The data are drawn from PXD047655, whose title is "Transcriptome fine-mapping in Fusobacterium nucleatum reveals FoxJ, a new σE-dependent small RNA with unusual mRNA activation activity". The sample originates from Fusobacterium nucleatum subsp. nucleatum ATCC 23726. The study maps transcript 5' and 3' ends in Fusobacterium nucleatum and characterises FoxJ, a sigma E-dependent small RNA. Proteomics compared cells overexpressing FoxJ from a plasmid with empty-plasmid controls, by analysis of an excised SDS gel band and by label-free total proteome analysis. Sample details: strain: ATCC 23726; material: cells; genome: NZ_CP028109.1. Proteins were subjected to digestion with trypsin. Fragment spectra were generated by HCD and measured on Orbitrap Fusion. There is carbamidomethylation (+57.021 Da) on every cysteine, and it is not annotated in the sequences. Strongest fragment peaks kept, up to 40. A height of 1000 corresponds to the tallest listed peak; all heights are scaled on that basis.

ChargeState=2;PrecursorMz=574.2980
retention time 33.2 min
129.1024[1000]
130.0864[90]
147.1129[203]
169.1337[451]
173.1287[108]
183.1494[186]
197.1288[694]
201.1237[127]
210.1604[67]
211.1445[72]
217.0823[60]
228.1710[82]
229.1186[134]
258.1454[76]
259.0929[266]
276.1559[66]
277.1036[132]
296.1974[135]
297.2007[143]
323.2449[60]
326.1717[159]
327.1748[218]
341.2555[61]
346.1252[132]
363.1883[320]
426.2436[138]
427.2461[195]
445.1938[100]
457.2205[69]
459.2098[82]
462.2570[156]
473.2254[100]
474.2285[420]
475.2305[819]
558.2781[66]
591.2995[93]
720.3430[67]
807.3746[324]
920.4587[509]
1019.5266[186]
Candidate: QVISEEVSEK
Assignment confidence: 99%
PTMs: none | Chemical formula: C48H82N12O20 | Calculated mass: 1146.5768 Da | Error: +4.0 ppm | Bonds covered: 9 of 9 | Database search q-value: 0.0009 | Protein match: Penicillin-binding protein (PSR69_06230, A0AAX3M870) | Organism: Fusobacterium nucleatum | Neutral mass: 1146.581 Da | Order not shown by the fragments: none
Peak assignments:
y1-18 129.1024
y1-17 130.0864
y1 147.1129
y2-18 258.1454
y2 276.1559
internal-SEE 346.1252
y3 363.1883
internal-SEEV 445.1938
internal-ISEE 459.2098
y4 462.2570
y5 591.2995
y6 720.3430
y7 807.3746
y8 920.4587
y9 1019.5266